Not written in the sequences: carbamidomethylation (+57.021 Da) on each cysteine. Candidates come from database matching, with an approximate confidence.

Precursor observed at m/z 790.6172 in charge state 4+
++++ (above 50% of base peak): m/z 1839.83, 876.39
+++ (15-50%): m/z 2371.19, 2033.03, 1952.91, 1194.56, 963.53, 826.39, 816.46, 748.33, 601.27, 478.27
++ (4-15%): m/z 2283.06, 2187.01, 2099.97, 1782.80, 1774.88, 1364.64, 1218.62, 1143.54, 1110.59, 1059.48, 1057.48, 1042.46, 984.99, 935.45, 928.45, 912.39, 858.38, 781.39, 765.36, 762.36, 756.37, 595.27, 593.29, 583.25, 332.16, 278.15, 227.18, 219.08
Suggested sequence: CPETLFQPSFIGMESAGIHETAYN(+0.98)SIMK
Est. probability: 99%
Modified residues: deamidation on N24
Bond coverage: 17 of 27
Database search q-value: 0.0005
Observed mass: 3158.440 Da
Fragment matches: 278.15 is y2, 478.27 is y4, 593.29 is y5, 756.37 is y6, 928.45 is y8, 1057.48 is y9, 1194.56 is y10, 1364.64 is y12, 826.39 is y15++, 1782.80 is y16, 1839.83 is y17, 1952.91 is y18, 2099.97 is y19, 2187.01 is y20, 601.27 is b5, 748.33 is b6, 876.39 is b7, 583.25 is b5-H2O, 858.38 is b7-H2O, 1042.46 is b9-H2O, 332.16 is int. PSF

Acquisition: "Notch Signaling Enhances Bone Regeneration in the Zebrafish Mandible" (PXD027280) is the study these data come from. Source organism: Danio rerio. Conditions of this sample: material: regenerating mandible tissue. The sample was digested using trypsin. MS instrument: Q Exactive HF. These are deconvoluted peaks, so an ion of higher charge, the precursor included, can appear at its 1+ m/z.